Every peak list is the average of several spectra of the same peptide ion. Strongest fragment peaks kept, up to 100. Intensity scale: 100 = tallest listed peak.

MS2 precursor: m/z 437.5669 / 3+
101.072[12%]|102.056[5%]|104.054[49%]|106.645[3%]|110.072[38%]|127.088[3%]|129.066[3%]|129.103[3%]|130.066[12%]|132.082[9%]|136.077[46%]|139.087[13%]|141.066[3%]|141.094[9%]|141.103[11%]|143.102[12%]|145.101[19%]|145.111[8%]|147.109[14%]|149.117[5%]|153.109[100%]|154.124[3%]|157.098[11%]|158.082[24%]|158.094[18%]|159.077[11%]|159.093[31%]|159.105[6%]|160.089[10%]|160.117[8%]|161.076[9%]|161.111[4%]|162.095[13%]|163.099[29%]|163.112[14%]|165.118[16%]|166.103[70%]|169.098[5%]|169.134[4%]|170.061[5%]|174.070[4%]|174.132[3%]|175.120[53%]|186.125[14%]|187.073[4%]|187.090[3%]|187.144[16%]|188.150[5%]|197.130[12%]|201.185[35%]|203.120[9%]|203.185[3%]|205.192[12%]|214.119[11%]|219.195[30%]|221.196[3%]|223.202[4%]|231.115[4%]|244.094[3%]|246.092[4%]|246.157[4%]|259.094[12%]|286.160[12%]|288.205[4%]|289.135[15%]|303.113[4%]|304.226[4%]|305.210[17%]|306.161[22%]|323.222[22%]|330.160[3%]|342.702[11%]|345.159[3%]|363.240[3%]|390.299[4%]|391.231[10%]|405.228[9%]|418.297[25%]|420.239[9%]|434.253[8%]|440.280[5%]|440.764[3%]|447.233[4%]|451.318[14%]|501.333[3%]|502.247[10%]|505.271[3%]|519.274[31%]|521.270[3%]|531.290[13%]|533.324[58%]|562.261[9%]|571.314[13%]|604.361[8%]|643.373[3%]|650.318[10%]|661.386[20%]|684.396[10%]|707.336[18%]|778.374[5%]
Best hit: [iTRAQ8plex]-LDAGMNVMR - 0.99
Protein match: Pyruvate kinase I (pykF, P0AD61)
Position in protein: 24-32
Species: Escherichia coli
Order not shown by the fragments: none
Explained peaks: 104.054 (Imm-M) | 158.094 (y1-NH3) | 175.120 (y1) | 203.120 (y3++) | 244.094 (internal-DAG) | 289.135 (y2-NH3) | 303.113 (internal-GMN) | 305.210 (cleaved tag) | 306.161 (y2) | 345.159 (internal-MNV) | 390.299 (a1) | 405.228 (y3) | 418.297 (b1) | 502.247 (y4-NH3) | 519.274 (y4) | 533.324 (b2) | 604.361 (b3) | 643.373 (b4-H2O) | 650.318 (y5) | 661.386 (b4) | 707.336 (y6) | 778.374 (y7)

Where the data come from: Derived from Escherichia coli. Fragmentation = HCD.